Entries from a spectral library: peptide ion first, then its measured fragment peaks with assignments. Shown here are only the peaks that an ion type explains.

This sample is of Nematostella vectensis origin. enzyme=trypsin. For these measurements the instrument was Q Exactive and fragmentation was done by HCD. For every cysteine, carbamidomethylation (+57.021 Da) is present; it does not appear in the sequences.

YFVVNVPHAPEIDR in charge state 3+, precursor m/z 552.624
120.081(92) imm F
136.076(100) imm Y
171.149(8) int(VV-CO)
175.119(26) y1
186.124(12) int(VN-CO)
199.144(7) int(VV)
214.118(17) int(VN)
219.149(10) int(FV-CO)
235.120(20) int(PH)
247.145(6) int(FV)
283.144(61) a2
311.139(23) b2
313.187(29) int(VVN)
419.213(9) y7(2+)
467.741(31) y8(2+)
623.829(9) y11(2+)
629.324(20) y5
673.363(8) y12(2+)
700.365(14) y6
934.473(51) y8
Confidence: 99%

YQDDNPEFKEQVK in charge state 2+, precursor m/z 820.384
129.102(18) y1-H2O
130.087(8) y1-NH3
136.076(100) imm Y
147.113(20) y1
227.102(5) int(PE)
244.093(9) int(QD)
246.181(12) y2
275.102(16) b2-NH3
292.129(46) b2
374.171(8) int(PEF)
407.157(13) b3
502.774(5) y8(2+)
503.285(19) y4
522.183(14) b4
617.309(4) y10(2+)
619.201(4) b5-NH3
631.376(9) y5
674.822(8) y11(2+)
730.332(4) y12-NH3(2+)
738.856(5) y12(2+)
759.365(5) int(PEFKEQ)
778.442(16) y6
1004.538(53) y8
1118.580(12) y9
1233.615(11) y10
1330.625(4) y11-H2O
1348.640(29) y11
Confidence: 99%

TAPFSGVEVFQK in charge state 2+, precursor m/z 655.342
101.071(11) imm Q
120.081(19) imm F
129.102(17) y1-H2O
130.087(14) y1-NH3
145.097(48) a2
147.113(22) y1
173.092(20) b2
217.133(100) int(PF-CO)
245.128(56) int(PF)
258.144(22) y2-NH3
275.171(8) y2
332.161(17) int(PFS)
422.241(19) y3
521.307(8) y4
560.295(25) y10-H2O(2+)
569.300(91) y10(2+)
617.293(8) int(PFSGVE)
650.351(16) y5
806.441(22) y7
893.471(87) y8
1040.543(28) y9
1137.606(16) y10
Confidence: 99%

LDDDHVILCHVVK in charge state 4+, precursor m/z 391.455
110.072(100) imm H
129.102(76) y1-H2O
130.086(49) y1-NH3
133.043(20) imm C(cam)
147.113(58) y1
246.181(18) y2
397.164(18) int(CHV)
483.148(27) int(DDDH)
483.910(26) y12(3+)
642.338(24) y5
695.299(30) b6
755.423(22) y6
Confidence: 99%

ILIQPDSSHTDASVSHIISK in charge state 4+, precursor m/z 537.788
173.129(8) int(IS-CO)
199.180(100) a2
201.123(8) int(IS)
216.134(8) y2-H2O
227.175(59) b2
234.145(26) y2
242.150(29) int(IQ)
338.180(8) int(SHI)
347.229(23) y3
460.316(7) y4
560.944(22) y16(3+)
647.836(8) y12(2+)
684.404(20) y6
734.869(8) y14(2+)
792.384(10) y15(2+)
831.907(14) y16-H2O(2+)
840.912(52) y16(2+)
870.505(8) y8
896.432(13) y17-NH3(2+)
941.535(9) y9
1056.566(9) y10
1157.612(8) y11
Confidence: 99%